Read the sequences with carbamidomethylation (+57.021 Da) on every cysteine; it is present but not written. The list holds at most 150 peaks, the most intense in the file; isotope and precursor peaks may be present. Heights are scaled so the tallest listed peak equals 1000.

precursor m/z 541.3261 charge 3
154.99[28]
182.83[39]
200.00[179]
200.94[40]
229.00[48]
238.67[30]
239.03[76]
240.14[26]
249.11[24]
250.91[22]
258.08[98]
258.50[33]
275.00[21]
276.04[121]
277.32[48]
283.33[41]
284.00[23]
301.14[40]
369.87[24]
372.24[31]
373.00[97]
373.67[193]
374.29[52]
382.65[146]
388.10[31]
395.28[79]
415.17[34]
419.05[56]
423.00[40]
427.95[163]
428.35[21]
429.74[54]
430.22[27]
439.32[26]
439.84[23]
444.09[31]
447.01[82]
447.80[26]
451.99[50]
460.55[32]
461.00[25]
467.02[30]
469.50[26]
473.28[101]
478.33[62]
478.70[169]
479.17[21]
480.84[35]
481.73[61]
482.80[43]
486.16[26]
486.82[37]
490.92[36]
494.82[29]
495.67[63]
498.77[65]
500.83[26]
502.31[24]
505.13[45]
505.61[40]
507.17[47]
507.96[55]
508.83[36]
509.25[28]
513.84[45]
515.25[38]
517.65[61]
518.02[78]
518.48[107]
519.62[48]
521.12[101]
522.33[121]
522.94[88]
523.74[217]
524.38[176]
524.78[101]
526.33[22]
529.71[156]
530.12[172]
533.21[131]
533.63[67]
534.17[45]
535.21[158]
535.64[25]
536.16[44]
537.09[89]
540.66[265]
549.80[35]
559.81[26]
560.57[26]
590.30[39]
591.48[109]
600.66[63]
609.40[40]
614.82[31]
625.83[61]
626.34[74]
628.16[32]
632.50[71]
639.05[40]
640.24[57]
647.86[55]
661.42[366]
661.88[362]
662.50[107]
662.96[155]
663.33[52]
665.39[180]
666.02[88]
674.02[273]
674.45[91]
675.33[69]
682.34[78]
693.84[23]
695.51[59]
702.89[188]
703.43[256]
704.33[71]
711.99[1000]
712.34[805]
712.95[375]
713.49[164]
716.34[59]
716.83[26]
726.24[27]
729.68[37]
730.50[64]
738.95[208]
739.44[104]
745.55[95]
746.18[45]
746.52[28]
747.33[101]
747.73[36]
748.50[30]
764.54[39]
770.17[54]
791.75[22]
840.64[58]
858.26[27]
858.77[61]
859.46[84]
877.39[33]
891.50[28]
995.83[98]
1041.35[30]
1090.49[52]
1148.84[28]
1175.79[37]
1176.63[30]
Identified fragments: 711.99: y13 2+ | 661.42: y12 2+ | 674.02: b13 2+ | 373.67: b8-H2O 2+ or y6 2+ | 702.89: y13-H2O 2+ | 200.00: b2 | 382.65: b8 2+ | 533.21: y4 | 276.04: y2 | 258.08: y2-H2O or b6 2+ | 745.55: y6 | 859.46: b9-H2O | 301.14: b3 | 877.39: b9 | 372.24: b4
Top hit: AKTAAALHILVKEEK (0.99)
Bond coverage: 7 of 14; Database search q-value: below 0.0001; From protein: Peptidyl-prolyl cis-trans isomerase C (ppiC, P0A9L7); Position in protein: 2-16

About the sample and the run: The sample is from Escherichia coli. The digesting enzyme was trypsin. Acquired on LTQ Orbitrap Elite. Fragments were measured at unit resolution, so match them within 0.5 m/z.